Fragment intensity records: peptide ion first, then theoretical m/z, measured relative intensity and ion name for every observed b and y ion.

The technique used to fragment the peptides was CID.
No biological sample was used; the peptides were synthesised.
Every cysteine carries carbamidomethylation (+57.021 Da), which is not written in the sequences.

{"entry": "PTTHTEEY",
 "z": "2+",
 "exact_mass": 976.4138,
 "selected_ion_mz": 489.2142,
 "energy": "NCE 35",
 "mz_array": [182.0812, 199.1077, 269.6346, 300.1554, 311.1237, 334.1559, 339.6401, 390.1639, 398.6772, 437.2143, 440.1664, 538.2620, 541.2141, 667.3046, 678.2729, 779.3206, 796.3472, 880.3683],
 "intensity_array": [26, 2, 2, 1, 8, 7, 12, 27, 100, 10, 10, 4, 5, 23, 2, 10, 33, 4],
 "ann": ["y1+", "b2+", "b5++", "b3+", "y2+", "b6++", "y5++", "y6++", "b7++", "b4+", "y3+", "b5+", "y4+", "b6+", "y5+", "y6+", "b7+", "y7+"]}

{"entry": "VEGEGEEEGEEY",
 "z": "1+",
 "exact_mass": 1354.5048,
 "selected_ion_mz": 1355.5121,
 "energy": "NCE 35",
 "mz_array": [601.2464, 626.2304, 730.2890, 755.2730, 859.3316, 884.3156, 916.3530, 941.3370, 1045.3956, 1070.3796, 1127.4011, 1174.4382, 1256.4437],
 "intensity_array": [4, 2, 13, 9, 31, 2, 11, 10, 54, 5, 63, 100, 5],
 "ann": ["b6+", "y5+", "b7+", "y6+", "b8+", "y7+", "b9+", "y8+", "b10+", "y9+", "y10+", "b11+", "y11+"]}

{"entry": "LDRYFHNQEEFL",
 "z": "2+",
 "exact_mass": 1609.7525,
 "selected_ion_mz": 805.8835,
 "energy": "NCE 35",
 "mz_array": [279.1703, 385.2194, 416.7086, 473.7301, 532.2458, 537.7594, 548.2827, 602.2807, 665.3141, 666.8020, 691.8280, 695.3511, 740.3362, 749.3415, 779.3570, 832.4100, 916.4159, 946.4530, 1063.4844, 1074.5116, 1203.5542, 1226.5476, 1332.5967],
 "intensity_array": [3, 5, 2, 7, 2, 19, 6, 42, 3, 100, 29, 29, 94, 8, 8, 52, 20, 22, 5, 17, 12, 3, 7],
 "ann": ["y2+", "b3+", "b6++", "b7++", "y8++", "b8++", "b4+", "b9++", "y5+", "b10++", "y10++", "b5+", "b11++", "y11++", "y6+", "b6+", "y7+", "b7+", "y8+", "b8+", "b9+", "y9+", "b10+"]}

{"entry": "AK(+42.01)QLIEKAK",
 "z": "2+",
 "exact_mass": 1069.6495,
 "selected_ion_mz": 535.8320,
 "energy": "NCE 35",
 "mz_array": [218.1499, 242.1499, 298.6920, 346.2449, 370.2085, 415.2607, 427.2607, 462.7793, 475.2875, 483.2926, 500.3135, 588.3715, 596.3766, 701.4556, 725.4192, 829.5142, 853.5142, 924.5513],
 "intensity_array": [11, 50, 5, 26, 25, 2, 2, 5, 35, 28, 24, 37, 14, 53, 20, 100, 4, 35],
 "ann": ["y2+", "b2+", "b5++", "y3+", "b3+", "y7++", "b7++", "b8++", "y4+", "b4+", "y8++", "y5+", "b5+", "y6+", "b6+", "y7+", "b7+", "b8+"]}

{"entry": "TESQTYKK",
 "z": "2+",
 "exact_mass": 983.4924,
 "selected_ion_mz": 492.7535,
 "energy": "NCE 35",
 "mz_array": [147.1128, 231.0975, 275.2078, 318.1296, 377.7083, 419.7007, 438.2711, 442.2296, 446.1881, 539.3188, 547.2358, 667.3774, 710.2991, 754.4094, 838.3941, 883.4520],
 "intensity_array": [4, 29, 4, 3, 32, 3, 7, 9, 2, 13, 3, 9, 5, 100, 4, 3],
 "ann": ["y1+", "b2+", "y2+", "b3+", "y6++", "b7++", "y3+", "y7++", "b4+", "y4+", "b5+", "y5+", "b6+", "y6+", "b7+", "y7+"]}

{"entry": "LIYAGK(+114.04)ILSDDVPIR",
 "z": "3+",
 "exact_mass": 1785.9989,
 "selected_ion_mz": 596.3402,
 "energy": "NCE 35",
 "mz_array": [227.1754, 385.2558, 390.2387, 401.2087, 437.2633, 457.7507, 461.2758, 484.3242, 493.8053, 514.2928, 518.2973, 537.3213, 635.3617, 652.3483, 663.8724, 699.3910, 701.8824, 714.3781, 760.4352, 780.9227, 801.4101, 837.4647, 873.5193, 914.4942, 986.6033, 1027.5782],
 "intensity_array": [13, 21, 5, 3, 2, 4, 6, 8, 6, 2, 1, 4, 2, 4, 20, 11, 8, 6, 6, 100, 15, 4, 4, 3, 2, 1],
 "ann": ["b2+", "y3+", "b3+", "y7++", "b7++", "y8++", "b4+", "y4+", "b8++", "y9++", "b5+", "b9++", "y10++", "b11++", "y11++", "y12++", "b12++", "y6+", "b6+", "y13++", "y7+", "y14++", "b7+", "y8+", "b8+", "y9+"]}

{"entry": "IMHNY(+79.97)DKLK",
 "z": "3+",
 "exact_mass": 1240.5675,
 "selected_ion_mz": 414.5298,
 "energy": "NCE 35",
 "mz_array": [147.1128, 194.6496, 245.1318, 248.6205, 252.1630, 260.1969, 370.1353, 373.6779, 382.1907, 388.2918, 427.6488, 430.6993, 491.6963, 496.2337, 499.2288, 503.3188, 548.2383, 564.7490, 739.2633, 746.3484, 854.2903, 860.3914, 982.3853],
 "intensity_array": [2, 1, 7, 1, 2, 3, 6, 2, 14, 7, 2, 6, 8, 2, 81, 4, 7, 100, 1, 3, 2, 7, 2],
 "ann": ["y1+", "y3++", "b2+", "b4++", "y4++", "y2+", "b5++", "y5++", "b3+", "y3+", "b6++", "y6++", "b7++", "b4+", "y7++", "y4+", "b8++", "y8++", "b5+", "y5+", "b6+", "y6+", "b7+"]}

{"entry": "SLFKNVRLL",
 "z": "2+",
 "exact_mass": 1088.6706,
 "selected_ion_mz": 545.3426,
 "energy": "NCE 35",
 "mz_array": [201.1234, 245.1860, 348.1918, 371.7503, 401.2871, 423.2532, 445.2845, 476.2867, 479.7953, 500.3555, 501.8266, 590.3297, 614.3984, 689.3981, 742.4934, 845.4992, 889.5618],
 "intensity_array": [8, 2, 6, 15, 13, 23, 94, 2, 13, 21, 11, 5, 100, 3, 41, 2, 28],
 "ann": ["b2+", "y2+", "b3+", "y6++", "y3+", "b7++", "y7++", "b4+", "b8++", "y4+", "y8++", "b5+", "y5+", "b6+", "y6+", "b7+", "y7+"]}

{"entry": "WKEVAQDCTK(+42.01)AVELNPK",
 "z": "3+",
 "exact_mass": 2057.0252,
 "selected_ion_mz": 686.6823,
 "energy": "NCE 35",
 "mz_array": [244.1656, 272.1499, 307.6685, 315.1815, 358.2085, 371.6978, 385.7240, 429.2112, 444.2242, 471.2926, 509.2266, 521.3006, 543.2925, 559.7504, 600.3351, 601.3159, 614.3297, 644.8032, 658.8294, 680.3217, 699.4036, 722.8586, 729.8560, 742.3882, 758.3772, 770.4407, 794.3772, 807.9114, 850.9193, 857.4152, 872.4327, 907.9407, 940.5462, 956.4671, 1017.4459, 1041.5939, 1118.4935, 1201.6245, 1316.6515, 1359.6361],
 "intensity_array": [16, 2, 2, 9, 23, 7, 3, 6, 7, 37, 4, 14, 28, 10, 84, 50, 22, 53, 63, 16, 86, 15, 26, 25, 48, 100, 24, 4, 25, 14, 16, 32, 21, 6, 7, 8, 5, 3, 2, 2],
 "ann": ["y2+", "b4++", "b5++", "b2+", "y3+", "b6++", "y7++", "b7++", "b3+", "y4+", "b8++", "y9++", "b4+", "b9++", "y5+", "y10++", "b5+", "b10++", "y11++", "b11++", "y6+", "y12++", "b12++", "b6+", "y13++", "y7+", "b13++", "y14++", "b14++", "b7+", "y15++", "b15++", "y8+", "b16++", "b8+", "y9+", "b9+", "y10+", "y11+", "b11+"]}

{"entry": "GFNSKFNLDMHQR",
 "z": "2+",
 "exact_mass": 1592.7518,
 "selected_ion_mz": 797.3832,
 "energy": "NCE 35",
 "mz_array": [303.1775, 319.1401, 406.1721, 440.2365, 512.2484, 530.7533, 534.2671, 571.2769, 594.8008, 638.3168, 646.2980, 681.3355, 686.3039, 695.3383, 710.3273, 768.8724, 908.4625, 913.4308, 1023.4894, 1060.4993, 1154.5299, 1188.5942, 1275.6262, 1291.5889, 1419.6473],
 "intensity_array": [8, 3, 10, 14, 1, 2, 4, 78, 9, 10, 4, 18, 41, 22, 2, 8, 12, 51, 31, 100, 7, 10, 6, 10, 6],
 "ann": ["y2+", "b3+", "b4+", "y3+", "b9++", "y8++", "b5+", "y4+", "y9++", "y10++", "b11++", "b6+", "y5+", "y11++", "b12++", "y12++", "b8+", "y7+", "b9+", "y8+", "b10+", "y9+", "y10+", "b11+", "b12+"]}

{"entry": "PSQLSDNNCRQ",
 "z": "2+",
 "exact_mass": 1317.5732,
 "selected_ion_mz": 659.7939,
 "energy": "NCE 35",
 "mz_array": [303.1775, 313.1506, 346.1507, 426.2347, 447.1801, 463.2082, 513.2667, 577.2511, 611.2675, 628.2937, 691.2940, 742.3366, 806.3210, 856.3795, 893.3530, 1006.4371, 1134.4956, 1172.5114, 1221.5277],
 "intensity_array": [15, 46, 1, 37, 4, 23, 15, 29, 37, 62, 62, 6, 38, 3, 100, 28, 3, 1, 1],
 "ann": ["y2+", "b3+", "y5++", "b4+", "y7++", "y3+", "b5+", "y4+", "y10++", "b6+", "y5+", "b7+", "y6+", "b8+", "y7+", "y8+", "y9+", "b10+", "y10+"]}

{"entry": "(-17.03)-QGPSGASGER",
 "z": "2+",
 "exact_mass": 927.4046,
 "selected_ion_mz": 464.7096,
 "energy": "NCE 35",
 "mz_array": [175.1190, 266.1135, 288.6404, 304.1616, 353.1456, 361.1830, 380.6828, 409.1936, 410.1670, 448.2150, 481.2041, 519.2521, 568.2361, 576.2736, 625.2576, 663.3057, 754.3002],
 "intensity_array": [16, 2, 2, 12, 37, 55, 29, 2, 24, 100, 61, 31, 47, 66, 5, 4, 18],
 "ann": ["y1+", "b3+", "y6++", "y2+", "b4+", "y3+", "y8++", "y9++", "b5+", "y4+", "b6+", "y5+", "b7+", "y6+", "b8+", "y7+", "b9+"]}

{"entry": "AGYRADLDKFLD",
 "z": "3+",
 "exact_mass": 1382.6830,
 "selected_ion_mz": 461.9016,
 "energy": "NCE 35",
 "mz_array": [134.0448, 224.6188, 247.1288, 260.1373, 261.6497, 292.1292, 317.6508, 319.1632, 374.1928, 375.7053, 394.1973, 431.7063, 433.2187, 448.2303, 495.7538, 519.2674, 522.2922, 546.7878, 569.2880, 625.8300, 628.3195, 634.2944, 637.3192, 656.8303, 747.3784, 750.4033, 862.4053, 865.4302, 990.5003],
 "intensity_array": [5, 1, 3, 1, 3, 1, 24, 3, 22, 22, 3, 16, 6, 10, 6, 5, 19, 11, 11, 100, 98, 24, 51, 82, 8, 15, 7, 1, 1],
 "ann": ["y1+", "b4++", "y2+", "b5++", "y4++", "b3+", "b6++", "y5++", "b7++", "y6++", "y3+", "b8++", "y7++", "b4+", "b9++", "b5+", "y4+", "y9++", "b10++", "b11++", "y10++", "b6+", "y5+", "y11++", "b7+", "y6+", "b8+", "y7+", "b9+"]}